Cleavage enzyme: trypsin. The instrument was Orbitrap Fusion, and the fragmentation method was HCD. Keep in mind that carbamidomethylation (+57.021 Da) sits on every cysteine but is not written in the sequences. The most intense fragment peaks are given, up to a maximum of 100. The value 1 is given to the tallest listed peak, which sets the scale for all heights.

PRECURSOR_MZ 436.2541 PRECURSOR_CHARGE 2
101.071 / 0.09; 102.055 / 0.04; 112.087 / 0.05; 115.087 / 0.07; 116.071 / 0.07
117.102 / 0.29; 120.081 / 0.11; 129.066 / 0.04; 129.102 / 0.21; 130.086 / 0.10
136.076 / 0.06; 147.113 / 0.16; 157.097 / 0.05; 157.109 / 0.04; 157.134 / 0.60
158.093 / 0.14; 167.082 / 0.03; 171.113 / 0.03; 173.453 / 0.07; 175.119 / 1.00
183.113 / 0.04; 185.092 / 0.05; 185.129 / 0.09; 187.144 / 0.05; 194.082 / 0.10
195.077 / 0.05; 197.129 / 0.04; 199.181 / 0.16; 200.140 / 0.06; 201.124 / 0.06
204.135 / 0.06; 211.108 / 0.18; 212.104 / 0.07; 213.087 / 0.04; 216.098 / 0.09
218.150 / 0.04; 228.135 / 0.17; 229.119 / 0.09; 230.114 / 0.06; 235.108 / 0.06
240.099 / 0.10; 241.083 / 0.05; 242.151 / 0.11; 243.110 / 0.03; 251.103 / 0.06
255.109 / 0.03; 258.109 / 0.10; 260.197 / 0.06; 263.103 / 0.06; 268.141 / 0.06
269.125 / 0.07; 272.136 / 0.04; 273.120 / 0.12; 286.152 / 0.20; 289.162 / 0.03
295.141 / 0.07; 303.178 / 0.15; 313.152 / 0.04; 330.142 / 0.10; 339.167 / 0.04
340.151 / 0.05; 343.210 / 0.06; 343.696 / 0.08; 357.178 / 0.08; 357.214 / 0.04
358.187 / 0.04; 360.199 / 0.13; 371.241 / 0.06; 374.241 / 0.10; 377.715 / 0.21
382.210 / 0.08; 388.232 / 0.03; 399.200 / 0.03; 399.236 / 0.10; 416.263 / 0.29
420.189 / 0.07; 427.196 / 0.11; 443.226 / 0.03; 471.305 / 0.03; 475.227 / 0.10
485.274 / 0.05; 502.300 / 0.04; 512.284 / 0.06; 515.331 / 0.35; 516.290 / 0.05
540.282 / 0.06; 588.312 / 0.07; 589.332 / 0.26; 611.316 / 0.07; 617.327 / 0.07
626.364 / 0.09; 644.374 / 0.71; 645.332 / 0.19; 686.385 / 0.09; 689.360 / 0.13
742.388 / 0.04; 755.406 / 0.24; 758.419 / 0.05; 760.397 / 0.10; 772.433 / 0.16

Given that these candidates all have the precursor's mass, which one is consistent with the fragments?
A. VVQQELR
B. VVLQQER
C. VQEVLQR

Selected: C, VQEVLQR.

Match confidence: firm
Identified fragments: 101.071 [Imm-Q], 102.055 [Imm-E], 112.087 [Imm-R-NH3], 157.109 [y1-H2O], 158.093 [y1-NH3], 175.119 [y1], 200.140 [a2], 211.108 [b2-NH3], 228.135 [b2], 286.152 [y2-NH3], 303.178 [y2], 339.167 [b3-H2O], 340.151 [b3-NH3], 357.178 [b3], 377.715 [y6-H2O++], 399.236 [y3-NH3], 416.263 [y3], 515.331 [y4], 626.364 [y5-H2O], 644.374 [y5], 755.406 [y6-NH3], 772.433 [y6]